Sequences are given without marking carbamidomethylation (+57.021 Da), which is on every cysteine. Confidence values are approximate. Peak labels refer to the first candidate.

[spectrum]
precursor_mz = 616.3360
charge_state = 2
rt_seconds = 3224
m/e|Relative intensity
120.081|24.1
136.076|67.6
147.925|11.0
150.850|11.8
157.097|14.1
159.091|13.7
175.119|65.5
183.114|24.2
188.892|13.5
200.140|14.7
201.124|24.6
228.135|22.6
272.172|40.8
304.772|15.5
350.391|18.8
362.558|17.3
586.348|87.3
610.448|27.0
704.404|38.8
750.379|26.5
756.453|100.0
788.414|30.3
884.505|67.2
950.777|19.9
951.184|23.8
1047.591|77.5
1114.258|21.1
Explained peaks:
136.076  imm Y
157.097  a2
159.091  imm W
175.119  y1
272.172  y2
586.348  y4
756.453  y6
884.505  y7
Candidate: PSYQGIWKPR - secure
Bond coverage: 5 of 9
Measured neutral mass: 1230.657 Da

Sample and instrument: The sample was sourced from Homo sapiens. The data were collected using HCD fragmentation.